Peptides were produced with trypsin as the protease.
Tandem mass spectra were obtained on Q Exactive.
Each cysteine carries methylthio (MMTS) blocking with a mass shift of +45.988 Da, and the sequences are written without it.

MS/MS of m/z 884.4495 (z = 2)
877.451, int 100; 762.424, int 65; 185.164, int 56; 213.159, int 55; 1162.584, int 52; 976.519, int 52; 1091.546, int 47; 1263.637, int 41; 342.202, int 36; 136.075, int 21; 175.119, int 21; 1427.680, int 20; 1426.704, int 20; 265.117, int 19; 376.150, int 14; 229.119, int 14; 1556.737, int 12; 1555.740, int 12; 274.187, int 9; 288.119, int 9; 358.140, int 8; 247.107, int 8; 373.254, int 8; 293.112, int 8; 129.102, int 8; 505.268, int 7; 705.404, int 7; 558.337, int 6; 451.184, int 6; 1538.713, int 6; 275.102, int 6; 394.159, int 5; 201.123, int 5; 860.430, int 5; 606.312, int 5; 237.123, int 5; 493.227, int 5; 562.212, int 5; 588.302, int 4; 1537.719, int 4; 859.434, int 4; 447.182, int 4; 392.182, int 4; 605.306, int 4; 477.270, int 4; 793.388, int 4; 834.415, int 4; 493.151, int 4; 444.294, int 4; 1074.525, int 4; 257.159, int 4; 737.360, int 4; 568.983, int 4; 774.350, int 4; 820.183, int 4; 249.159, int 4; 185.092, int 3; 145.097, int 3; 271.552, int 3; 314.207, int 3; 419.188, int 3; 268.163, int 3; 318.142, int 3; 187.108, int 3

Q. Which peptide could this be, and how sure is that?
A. IVEYTADVN[+0.9840]GFNAVVR
Confidence: very strong

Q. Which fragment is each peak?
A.
175.12 y1
274.19 y2
373.25 y3
444.29 y4
558.34 y5
705.40 y6
762.42 y7
877.45 y8
976.52 y9
1091.55 y10
1162.58 y11
1263.64 y12
1426.70 y13
1555.74 y14
213.16 b2
342.20 b3
505.27 b4
606.31 b5
257.16 y2-NH3
860.43 y8-NH3
1074.53 y10-NH3
1537.72 y14-H2O
1538.71 y14-NH3
588.30 b5-H2O
185.16 a2
314.21 a3
477.27 a4
201.12 int(VE-CO)
229.12 int(VE)
237.12 int(YT-CO)
247.11 int(YT-H2O)
265.12 int(YT)
275.10 int(EY-H2O)
288.12 int(TAD)
293.11 int(EY)
376.15 int(EYT-H2O)
392.18 int(VEY)
394.16 int(EYT)
451.18 int(YTAD)
493.23 int(VEYT)
136.08 immonium Y
1556.74 y14 13C

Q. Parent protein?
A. Larval cuticle protein A2B-like (LOC103516677, A0A1S3DFD7), residues 77 to 92.